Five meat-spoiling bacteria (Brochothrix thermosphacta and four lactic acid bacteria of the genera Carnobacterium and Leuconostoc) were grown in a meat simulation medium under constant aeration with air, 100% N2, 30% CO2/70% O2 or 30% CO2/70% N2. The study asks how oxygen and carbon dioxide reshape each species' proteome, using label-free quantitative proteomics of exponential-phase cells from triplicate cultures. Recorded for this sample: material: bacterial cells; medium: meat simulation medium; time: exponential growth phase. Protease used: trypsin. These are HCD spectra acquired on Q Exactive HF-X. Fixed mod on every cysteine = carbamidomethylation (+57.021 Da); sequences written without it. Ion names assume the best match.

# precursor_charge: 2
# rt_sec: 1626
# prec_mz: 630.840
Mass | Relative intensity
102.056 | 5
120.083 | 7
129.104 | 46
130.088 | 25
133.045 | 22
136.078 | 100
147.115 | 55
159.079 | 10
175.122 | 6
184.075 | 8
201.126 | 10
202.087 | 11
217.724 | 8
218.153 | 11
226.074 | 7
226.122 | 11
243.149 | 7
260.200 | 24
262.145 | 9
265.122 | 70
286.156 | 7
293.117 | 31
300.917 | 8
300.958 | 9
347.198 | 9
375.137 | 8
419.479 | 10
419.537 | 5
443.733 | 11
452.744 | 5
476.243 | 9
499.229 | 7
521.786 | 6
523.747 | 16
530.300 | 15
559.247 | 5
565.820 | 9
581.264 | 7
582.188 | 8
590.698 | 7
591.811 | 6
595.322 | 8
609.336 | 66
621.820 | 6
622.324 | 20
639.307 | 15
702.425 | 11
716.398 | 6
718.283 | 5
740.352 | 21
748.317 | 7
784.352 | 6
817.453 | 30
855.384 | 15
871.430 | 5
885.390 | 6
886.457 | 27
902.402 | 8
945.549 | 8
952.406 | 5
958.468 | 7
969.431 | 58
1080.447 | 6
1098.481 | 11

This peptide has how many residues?
Peptide length = 11 residues.

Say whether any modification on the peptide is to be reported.
Yes, it carries carbamylation on the N-terminus.

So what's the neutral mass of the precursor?
1259.665 Da. Working: subtract the proton mass 1.00728 from the m/z, then multiply by 2.

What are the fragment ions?
- 129.104: y1-H2O
- 130.088: y1-NH3
- 147.115: y1
- 184.075: b2-H2O
- 202.087: b2
- 260.200: y2
- 521.786: y9-NH3²⁺
- 530.300: y9²⁺
- 559.247: b5
- 565.820: y10²⁺
- 622.324: parent-NH3²⁺
- 702.425: y6
- 817.453: y7
- 885.390: b8-NH3
- 902.402: b8
- 945.549: y8

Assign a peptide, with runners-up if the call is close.
[Carbamyl]-SANKDQTNVIK [fairly confident]

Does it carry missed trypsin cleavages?
After K4; 1 in total.

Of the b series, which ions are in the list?
b2, b5 and b8.